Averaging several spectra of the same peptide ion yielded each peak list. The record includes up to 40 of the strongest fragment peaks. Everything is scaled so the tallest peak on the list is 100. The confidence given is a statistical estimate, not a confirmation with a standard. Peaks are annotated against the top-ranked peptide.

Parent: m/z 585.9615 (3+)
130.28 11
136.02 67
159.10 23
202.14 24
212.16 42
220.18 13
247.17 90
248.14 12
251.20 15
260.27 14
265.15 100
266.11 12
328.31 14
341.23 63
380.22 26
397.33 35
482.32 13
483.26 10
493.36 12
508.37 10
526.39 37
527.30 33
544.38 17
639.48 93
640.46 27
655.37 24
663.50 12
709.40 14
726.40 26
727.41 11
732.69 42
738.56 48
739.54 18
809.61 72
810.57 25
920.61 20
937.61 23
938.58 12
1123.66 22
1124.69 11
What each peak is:
mz,ion
260.27,y2 +LK
397.33,y3 +H
526.39,y4 +E
639.48,y5 +L
738.56,y6 +V
809.61,y7 +A
937.61,y8 +Q
1123.66,y9 +W
732.69,y12 2+ +PNE
380.22,y3-NH3
508.37,y4-H2O
920.61,y8-NH3
265.15,a2
136.02,imm(Y)
159.10,imm(W)
640.46,y5 M+1
739.54,y6 M+1
810.57,y7 M+1
938.58,y8 M+1
1124.69,y9 M+1
Best candidate: EYPNEWQAVLEHLK - 0.99
Modified residues: none; Monoisotopic mass: 1754.8628 Da; Share of listed intensity explained: 61%; Bonds covered: 9 of 13; Stretches of unproven order: E1-Y2, P3-E5, L13-K14

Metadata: Sample origin: Zea mays. How were the ions fragmented? By HCD. Expect fragment mass errors of up to 0.5 m/z.